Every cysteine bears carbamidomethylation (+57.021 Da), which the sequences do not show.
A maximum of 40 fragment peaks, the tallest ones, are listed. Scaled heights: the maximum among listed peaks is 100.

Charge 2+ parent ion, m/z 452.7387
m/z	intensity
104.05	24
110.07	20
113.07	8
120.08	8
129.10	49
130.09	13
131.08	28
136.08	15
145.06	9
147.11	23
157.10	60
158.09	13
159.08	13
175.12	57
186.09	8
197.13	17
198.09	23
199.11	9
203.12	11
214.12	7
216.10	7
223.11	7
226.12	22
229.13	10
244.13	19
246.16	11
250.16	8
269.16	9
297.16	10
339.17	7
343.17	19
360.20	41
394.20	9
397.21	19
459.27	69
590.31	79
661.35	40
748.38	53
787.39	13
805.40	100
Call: VGSAMVNAR [confident, 99%]
Formula: C36H65N13O12S
Precursor mass error: +3.5 ppm
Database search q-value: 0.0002
Protein's organism: Equus caballus
Explained peaks: 104.05: immonium M | 129.10: a2 | 131.08: int. SA-CO | 145.06: int. GS | 157.10: b2 | 158.09: y1-NH3 | 159.08: int. SA | 175.12: y1 | 186.09: int. NA | 198.09: int. GSA-H2O | 214.12: int. VN | 216.10: int. GSA | 226.12: b3-H2O | 229.13: y2-NH3 | 244.13: b3 | 246.16: y2 | 297.16: b4-H2O | 343.17: y3-NH3 | 360.20: y3 | 394.20: y8-H2O²⁺ | 459.27: y4 | 590.31: y5 | 661.35: y6 | 748.38: y7 | 787.39: y8-H2O | 805.40: y8

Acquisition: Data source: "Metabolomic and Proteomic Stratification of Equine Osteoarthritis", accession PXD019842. Taxonomy: Equus caballus. Enzyme used for proteolysis: trypsin. Mass spectrometer: Q Exactive.